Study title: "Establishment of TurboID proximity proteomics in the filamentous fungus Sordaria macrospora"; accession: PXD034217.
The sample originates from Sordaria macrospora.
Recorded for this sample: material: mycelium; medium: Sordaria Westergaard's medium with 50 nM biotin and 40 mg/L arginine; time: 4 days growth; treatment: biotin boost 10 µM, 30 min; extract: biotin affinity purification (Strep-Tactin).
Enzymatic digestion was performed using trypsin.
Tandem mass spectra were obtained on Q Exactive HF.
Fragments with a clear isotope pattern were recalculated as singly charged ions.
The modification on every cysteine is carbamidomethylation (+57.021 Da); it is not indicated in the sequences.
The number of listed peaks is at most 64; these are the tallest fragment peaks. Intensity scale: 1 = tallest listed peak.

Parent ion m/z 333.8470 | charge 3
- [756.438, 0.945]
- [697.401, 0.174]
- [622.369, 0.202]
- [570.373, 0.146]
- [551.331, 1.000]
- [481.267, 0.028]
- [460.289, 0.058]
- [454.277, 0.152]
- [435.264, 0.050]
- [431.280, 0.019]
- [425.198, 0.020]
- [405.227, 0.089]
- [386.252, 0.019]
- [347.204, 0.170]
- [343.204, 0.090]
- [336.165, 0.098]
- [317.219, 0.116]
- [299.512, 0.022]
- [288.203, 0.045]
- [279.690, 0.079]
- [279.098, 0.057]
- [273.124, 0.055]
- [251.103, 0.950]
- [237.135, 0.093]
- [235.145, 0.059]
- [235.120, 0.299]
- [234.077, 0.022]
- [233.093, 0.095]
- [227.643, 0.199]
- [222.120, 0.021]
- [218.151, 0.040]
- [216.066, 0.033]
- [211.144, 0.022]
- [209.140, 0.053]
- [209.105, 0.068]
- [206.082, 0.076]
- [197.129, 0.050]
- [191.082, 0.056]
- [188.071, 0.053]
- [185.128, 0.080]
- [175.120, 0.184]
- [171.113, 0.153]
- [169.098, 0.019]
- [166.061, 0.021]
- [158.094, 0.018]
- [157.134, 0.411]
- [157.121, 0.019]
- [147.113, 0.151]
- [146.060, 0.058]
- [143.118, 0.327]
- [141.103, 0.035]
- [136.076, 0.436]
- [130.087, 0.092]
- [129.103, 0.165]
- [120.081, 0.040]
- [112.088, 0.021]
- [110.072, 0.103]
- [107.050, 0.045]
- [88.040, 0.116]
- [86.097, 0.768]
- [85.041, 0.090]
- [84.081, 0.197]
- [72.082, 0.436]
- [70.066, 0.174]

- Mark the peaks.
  [(147.113, "y1"), (218.151, "y2"), (317.219, "y3"), (454.277, "y4"), (227.643, "y4 2+"), (551.331, "y5"), (622.369, "y6"), (279.098, "b2"), (129.103, "y1-H2O"), (130.087, "y1-NH3"), (88.040, "a1"), (251.103, "a2"), (141.103, "internal AP-CO"), (143.118, "internal VA-CO"), (169.098, "internal AP"), (171.113, "internal VA"), (209.140, "internal HV-CO"), (235.120, "internal PH"), (237.135, "internal HV"), (405.227, "internal VAPH"), (70.066, "imm(P)"), (72.082, "imm(V)"), (84.081, "imm(K-NH3)"), (110.072, "imm(H)"), (136.076, "imm(Y)")]

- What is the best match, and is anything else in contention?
  DYVAPHVAK (99%)

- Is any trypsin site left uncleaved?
  The peptide contains none.

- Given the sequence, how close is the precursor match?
  The calculated m/z comes out at 333.8468, for an error of +0.6 ppm.